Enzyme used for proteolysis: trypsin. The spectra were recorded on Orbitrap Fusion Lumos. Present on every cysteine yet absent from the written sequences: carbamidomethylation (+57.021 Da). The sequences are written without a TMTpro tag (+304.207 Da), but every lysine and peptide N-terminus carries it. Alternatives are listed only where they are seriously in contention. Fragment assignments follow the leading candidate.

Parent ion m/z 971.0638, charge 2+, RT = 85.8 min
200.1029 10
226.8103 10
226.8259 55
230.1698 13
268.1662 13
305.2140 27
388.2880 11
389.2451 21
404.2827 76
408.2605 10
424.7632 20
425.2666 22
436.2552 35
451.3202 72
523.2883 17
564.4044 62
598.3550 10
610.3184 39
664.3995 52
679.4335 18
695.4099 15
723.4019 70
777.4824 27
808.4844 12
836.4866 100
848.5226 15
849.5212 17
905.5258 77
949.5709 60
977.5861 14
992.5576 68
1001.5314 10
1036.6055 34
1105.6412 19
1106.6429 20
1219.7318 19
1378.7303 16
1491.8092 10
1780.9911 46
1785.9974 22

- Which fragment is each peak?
  y1 451.32, y2 564.40, y3 679.43, y5 905.53, y6 992.56, y7 1105.64, b1 436.26, b2 523.29, b3 610.32, b4 723.40, b5 836.49, b6 949.57, b7 1036.61, a1 408.26, a4 695.41, cleaved tag 305.21, y7 isotope 1106.64

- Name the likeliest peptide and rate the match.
  MSSLLISPEDLK, secure

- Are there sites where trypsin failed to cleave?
  Missed cleavages: none.

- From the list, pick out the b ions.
  b1, b2, b3, b4, b5, b6 and b7.